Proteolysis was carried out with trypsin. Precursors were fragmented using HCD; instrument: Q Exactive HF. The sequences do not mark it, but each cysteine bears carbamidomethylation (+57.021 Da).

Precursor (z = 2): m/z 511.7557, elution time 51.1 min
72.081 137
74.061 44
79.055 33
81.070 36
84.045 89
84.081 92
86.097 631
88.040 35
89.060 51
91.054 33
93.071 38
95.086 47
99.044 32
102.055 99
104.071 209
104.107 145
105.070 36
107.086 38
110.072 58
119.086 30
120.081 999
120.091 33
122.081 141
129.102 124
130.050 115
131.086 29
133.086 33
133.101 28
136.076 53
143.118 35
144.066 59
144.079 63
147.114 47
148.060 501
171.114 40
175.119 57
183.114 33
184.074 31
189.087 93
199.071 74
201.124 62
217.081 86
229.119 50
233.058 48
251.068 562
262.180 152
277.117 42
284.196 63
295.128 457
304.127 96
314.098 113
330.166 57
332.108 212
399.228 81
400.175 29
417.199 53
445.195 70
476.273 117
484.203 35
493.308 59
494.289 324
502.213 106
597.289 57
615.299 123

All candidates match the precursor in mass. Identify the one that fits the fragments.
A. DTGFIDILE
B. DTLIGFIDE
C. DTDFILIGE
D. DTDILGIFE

Result: D, DTDILGIFE. Ion matches (b and y): 2 for A, 3 for B, 3 for C and 6 for D.

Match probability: 95%
Interpreted peaks:
- y1, 148.060
- y2, 295.128
- b2, 217.081
- b3, 332.108
- b4, 445.195
- b6, 615.299
- y1-H2O, 130.050
- y2-H2O, 277.117
- b2-H2O, 199.071
- b3-H2O, 314.098
- b6-H2O, 597.289
- a1, 88.040
- a2, 189.087
- a4, 417.199
- int LG-CO, 143.118
- int LG, 171.114
- int DI-CO, 201.124
- int DI, 229.119
- int ILG, 284.196
- int TDI, 330.166
- immonium T, 74.061
- immonium E-H2O, 84.045
- immonium L/I, 86.097
- immonium E, 102.055
- immonium F, 120.081